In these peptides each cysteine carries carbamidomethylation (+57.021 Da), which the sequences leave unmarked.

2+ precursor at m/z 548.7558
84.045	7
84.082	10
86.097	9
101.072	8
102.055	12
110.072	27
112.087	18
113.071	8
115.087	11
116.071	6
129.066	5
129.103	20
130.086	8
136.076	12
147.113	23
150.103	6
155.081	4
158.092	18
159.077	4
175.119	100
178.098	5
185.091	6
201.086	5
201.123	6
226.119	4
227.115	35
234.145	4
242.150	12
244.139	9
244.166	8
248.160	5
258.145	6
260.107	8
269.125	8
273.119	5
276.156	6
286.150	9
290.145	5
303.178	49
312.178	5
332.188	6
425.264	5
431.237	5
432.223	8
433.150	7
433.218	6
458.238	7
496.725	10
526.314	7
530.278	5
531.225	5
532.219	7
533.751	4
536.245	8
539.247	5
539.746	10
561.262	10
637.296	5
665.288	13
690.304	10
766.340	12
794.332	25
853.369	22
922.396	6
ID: SRYEEEQR (very high)
Chemical formula: C44H69N15O18
Theoretical neutral mass: 1095.4945 Da
Explained intensity: 57%
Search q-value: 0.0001
Stretches of unproven order: S1-R2
Peak identities:
84.045	7 [Imm-E-18]
84.082	10 [?]
86.097	9 [?]
101.072	8 [Imm-Q]
102.055	12 [Imm-E]
110.072	27 [?]
112.087	18 [Imm-R-17]
113.071	8 [?]
115.087	11 [?]
116.071	6 [?]
129.066	5 [?]
129.103	20 [?]
130.086	8 [?]
136.076	12 [Imm-Y]
147.113	23 [?]
150.103	6 [?]
155.081	4 [?]
158.092	18 [y1-17]
159.077	4 [?]
175.119	100 [y1]
178.098	5 [?]
185.091	6 [?]
201.086	5 [?]
201.123	6 [?]
226.119	4 [?]
227.115	35 [b2-17]
234.145	4 [?]
242.150	12 [?]
244.139	9 [b2]
244.166	8 [?]
248.160	5 [?]
258.145	6 [?]
260.107	8 [?]
269.125	8 [?]
273.119	5 [?]
276.156	6 [?]
286.150	9 [y2-17]
290.145	5 [?]
303.178	49 [y2]
312.178	5 [?]
332.188	6 [?]
425.264	5 [?]
431.237	5 [?]
432.223	8 [y3]
433.150	7 [?]
433.218	6 [?]
458.238	7 [?]
496.725	10 [y7-17(2+)]
526.314	7 [?]
530.278	5 [?]
531.225	5 [?]
532.219	7 [?]
533.751	4 [?]
536.245	8 [b4]
539.247	5 [?]
539.746	10 [precursor-18(2+)]
561.262	10 [y4]
637.296	5 [a5]
665.288	13 [b5]
690.304	10 [y5]
766.340	12 [a6]
794.332	25 [b6]
853.369	22 [y6]
922.396	6 [b7]

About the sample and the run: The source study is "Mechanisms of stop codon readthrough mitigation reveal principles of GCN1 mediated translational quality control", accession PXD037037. Organisms in this study: Caenorhabditis elegans and Homo sapiens. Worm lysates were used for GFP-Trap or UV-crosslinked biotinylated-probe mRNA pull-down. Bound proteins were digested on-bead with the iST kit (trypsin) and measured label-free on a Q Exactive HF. The digesting enzyme was trypsin. Recorded with HCD fragmentation (instrument: Q Exactive HF).